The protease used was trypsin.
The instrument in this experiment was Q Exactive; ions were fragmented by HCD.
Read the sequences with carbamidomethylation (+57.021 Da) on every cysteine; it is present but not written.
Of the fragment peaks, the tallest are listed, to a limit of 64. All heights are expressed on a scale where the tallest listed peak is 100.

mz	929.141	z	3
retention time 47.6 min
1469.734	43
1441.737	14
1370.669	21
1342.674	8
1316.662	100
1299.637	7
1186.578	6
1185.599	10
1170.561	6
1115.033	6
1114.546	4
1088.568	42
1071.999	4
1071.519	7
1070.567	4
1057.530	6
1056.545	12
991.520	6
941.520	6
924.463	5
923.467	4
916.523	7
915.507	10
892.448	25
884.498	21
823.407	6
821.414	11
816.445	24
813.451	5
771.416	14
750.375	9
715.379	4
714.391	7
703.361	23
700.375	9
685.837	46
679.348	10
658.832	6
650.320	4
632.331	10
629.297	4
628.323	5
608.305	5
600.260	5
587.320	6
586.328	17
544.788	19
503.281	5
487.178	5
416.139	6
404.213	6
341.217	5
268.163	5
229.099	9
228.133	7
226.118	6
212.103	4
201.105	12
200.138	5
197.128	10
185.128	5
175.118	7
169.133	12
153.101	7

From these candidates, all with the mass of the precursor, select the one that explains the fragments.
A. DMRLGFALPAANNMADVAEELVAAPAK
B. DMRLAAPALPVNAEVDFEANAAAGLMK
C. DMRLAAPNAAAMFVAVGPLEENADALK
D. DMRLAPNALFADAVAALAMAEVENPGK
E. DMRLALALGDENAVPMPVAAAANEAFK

Option E.

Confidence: 99%
What each peak is:
y5	608.305
y7 +AA	750.375
y8 +A	821.414
y9 +A	892.448
y10 +V	991.520
y11 +P	1088.568
y11(2+)	544.788
y13 +PM	1316.662
y13(2+)	658.832
b6	700.375
b7 +A	771.416
b8 +L	884.498
b9 +G	941.520
b10 +D	1056.545
b11 +E	1185.599
b12 +N	1299.637
b12(2+)	650.320
b13 +A	1370.669
b13(2+)	685.837
b14 +V	1469.734
y11-H2O	1070.567
a13	1342.674
a14	1441.737
precursor-NH3(3+)	923.467
int(VP-CO)	169.133
int(LA)	185.128
int(VP)	197.128
int(PM-CO)	201.105
int(PM)	229.099
int(AVP)	268.163
int(GDEN)	416.139